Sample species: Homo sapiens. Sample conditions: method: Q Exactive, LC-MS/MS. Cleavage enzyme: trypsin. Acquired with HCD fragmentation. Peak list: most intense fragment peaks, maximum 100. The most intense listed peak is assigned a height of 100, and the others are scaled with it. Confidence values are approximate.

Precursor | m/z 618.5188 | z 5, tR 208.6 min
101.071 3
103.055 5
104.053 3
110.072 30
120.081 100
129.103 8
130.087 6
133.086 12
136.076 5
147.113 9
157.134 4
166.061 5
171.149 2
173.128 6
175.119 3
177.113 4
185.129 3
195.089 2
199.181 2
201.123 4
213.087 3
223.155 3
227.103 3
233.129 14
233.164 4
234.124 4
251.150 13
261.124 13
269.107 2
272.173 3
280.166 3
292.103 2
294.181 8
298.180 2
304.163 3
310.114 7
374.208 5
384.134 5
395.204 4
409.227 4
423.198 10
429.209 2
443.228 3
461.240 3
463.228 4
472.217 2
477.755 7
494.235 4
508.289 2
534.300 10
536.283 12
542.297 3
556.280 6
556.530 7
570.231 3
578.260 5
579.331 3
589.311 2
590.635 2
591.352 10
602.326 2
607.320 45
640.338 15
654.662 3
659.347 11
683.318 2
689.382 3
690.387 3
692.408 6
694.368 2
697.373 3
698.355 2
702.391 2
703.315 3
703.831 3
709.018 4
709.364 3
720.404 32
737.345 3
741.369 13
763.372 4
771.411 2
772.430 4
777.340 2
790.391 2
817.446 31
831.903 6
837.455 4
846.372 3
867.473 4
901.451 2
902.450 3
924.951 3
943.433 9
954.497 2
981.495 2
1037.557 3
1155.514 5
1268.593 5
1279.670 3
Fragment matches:
y1 +K: 147.113
y2 +F: 294.181
y5 +PTV: 591.352
y7 +PE: 817.446
y7++: 409.227
y8 +H: 954.497
y8++: 477.755
y9++ +I: 534.300
y11 +PD: 1279.670
y11++: 640.338
y13++ +MD: 763.372
y14++ +H: 831.903
y16++ +SV: 924.951
y17++ +L: 981.495
y17+++: 654.662
y18+++ +Y: 709.018
y19+++ +P: 741.369
b2 +HG: 195.089
b3 +D: 310.114
b4 +I: 423.198
b5 +L: 536.283
b6 +A: 607.320
b6++: 304.163
b7 +L: 720.404
b8 +F: 867.473
b21+++: 790.391
y1-H2O: 129.103
y1-NH3: 130.087
b3-H2O: 292.103
b6-H2O: 589.311
b7-H2O: 702.391
a4: 395.204
a5: 508.289
a7: 692.408
int(LA-CO): 157.134
int(LS-CO): 173.128
int(LA): 185.129
int(LS): 201.123
int(DP): 213.087
int(IH-CO): 223.155
int(PE): 227.103
int(PY-CO): 233.129
int(IH): 251.150
int(PY): 261.124
int(HM): 269.107
int(PYL): 374.208
int(HMD): 384.134
int(PYLS): 461.240
int(PDIH): 463.228
immonium M: 104.053
immonium H: 110.072
immonium F: 120.081
immonium Y: 136.076
Matches:
  HGDILALFPYLSVHMDPDIHPEPTVFK: near certain
Calculated mass: 3087.5528 Da
Bond coverage: 20 of 26
Precursor neutral mass: 3087.558 Da
Order taken from the database: H1-G2, S12-V13, M15-D16, P17-D18, P23-V25